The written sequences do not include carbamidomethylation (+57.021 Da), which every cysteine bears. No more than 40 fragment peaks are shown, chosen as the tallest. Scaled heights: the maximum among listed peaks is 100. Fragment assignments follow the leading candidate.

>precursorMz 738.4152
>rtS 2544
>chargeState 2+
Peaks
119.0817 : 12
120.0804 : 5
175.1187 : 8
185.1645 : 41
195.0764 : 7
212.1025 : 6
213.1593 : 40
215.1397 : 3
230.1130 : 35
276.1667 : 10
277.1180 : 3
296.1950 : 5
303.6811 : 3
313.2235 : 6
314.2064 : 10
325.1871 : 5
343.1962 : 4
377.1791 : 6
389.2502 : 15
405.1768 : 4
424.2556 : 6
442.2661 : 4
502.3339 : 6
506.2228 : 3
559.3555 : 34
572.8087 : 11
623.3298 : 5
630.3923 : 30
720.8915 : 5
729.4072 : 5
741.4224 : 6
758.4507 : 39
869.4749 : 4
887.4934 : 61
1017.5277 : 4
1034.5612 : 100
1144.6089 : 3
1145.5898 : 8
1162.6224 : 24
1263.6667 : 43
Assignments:
120.08  imm F
175.12  y1
185.16  a2
212.10  int TQ-18
213.16  b2
215.14  int LT
230.11  int TQ
276.17  y2
277.12  int FE
296.20  b3-18
314.21  b3
325.19  int LTQ-18
343.20  int LTQ
377.18  int TQF
389.25  y3
405.18  int QFE
424.26  b4-18
442.27  b4
502.33  y4
506.22  int TQFE
559.36  y5
572.81  y10-18^2+
623.33  y11-18^2+
630.39  y6
729.41  p-18^2+
741.42  y7-17
758.45  y7
869.47  y8-18
887.49  y8
1017.53  y9-17
1034.56  y9
1144.61  y10-18
1145.59  y10-17
1162.62  y10
1263.67  y11
Putative peptide: VLTQFEQAGLLTR, very high
Modifications: none
Elemental formula: C66H110N18O20
Cleavages seen: 11 of 12
Neutral mass: 1474.816 Da

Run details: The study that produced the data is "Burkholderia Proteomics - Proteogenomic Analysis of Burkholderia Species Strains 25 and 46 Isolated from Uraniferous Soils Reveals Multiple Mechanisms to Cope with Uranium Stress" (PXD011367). This one is from Burkholderia sp. H5.7(2011). Sample details: strain: SRS-46; genome: SAMN08567954; material: cells; treatment: untreated (no uranium); dose: 0 µM uranium; time: 1 day; medium: 4 M medium with 0.04% yeast extract. Protein cleavage by trypsin. Which instrument? Q Exactive.